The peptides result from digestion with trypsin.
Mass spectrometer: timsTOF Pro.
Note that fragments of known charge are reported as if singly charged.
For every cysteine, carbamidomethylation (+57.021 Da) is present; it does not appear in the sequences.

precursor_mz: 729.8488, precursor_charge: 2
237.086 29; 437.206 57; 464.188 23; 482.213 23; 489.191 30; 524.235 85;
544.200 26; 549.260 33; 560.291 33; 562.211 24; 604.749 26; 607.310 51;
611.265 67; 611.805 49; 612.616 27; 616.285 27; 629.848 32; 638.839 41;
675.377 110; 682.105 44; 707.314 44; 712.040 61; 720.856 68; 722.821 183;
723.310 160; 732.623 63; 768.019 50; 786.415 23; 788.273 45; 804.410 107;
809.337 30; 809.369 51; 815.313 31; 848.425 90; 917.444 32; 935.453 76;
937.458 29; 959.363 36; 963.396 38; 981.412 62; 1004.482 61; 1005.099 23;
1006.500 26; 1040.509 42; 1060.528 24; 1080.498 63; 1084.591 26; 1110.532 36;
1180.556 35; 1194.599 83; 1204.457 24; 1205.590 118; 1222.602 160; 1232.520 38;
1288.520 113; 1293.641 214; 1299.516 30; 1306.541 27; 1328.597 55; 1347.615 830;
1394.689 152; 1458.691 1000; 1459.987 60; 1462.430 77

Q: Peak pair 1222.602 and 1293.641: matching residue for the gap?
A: The gap is 71.039, which matches alanine (A), residue mass 71.037.

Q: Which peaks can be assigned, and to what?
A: 237.086 is y2, 437.206 is y3, 524.235 is y4, 611.265 is y5, 611.805 is b11++, 616.285 is y11++, 707.314 is y6-NH3, 848.425 is b8, 917.444 is b9-H2O, 935.453 is b9, 1004.482 is b10-H2O, 1194.599 is a11, 1205.590 is b11-NH3, 1222.602 is b11, 1293.641 is b12, 1458.691 is precursor

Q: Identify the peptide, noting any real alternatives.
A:
* QVHPDTGISSK(lac)AM(ox) - fairly confident, 90%

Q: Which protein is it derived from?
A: H2B.U histone 2 (H2bu2, Q9D2U9), residues 48 to 60 (other genes whose proteins hold it: 15).

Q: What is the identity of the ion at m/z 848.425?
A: It is b8 at m/z 848.425: the first 8 residues (QVHPDTGI), charge 1+.

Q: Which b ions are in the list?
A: b8, b9, b11 and b12.

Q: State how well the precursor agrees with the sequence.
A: The computed m/z is 729.8483; the error is therefore +0.7 ppm.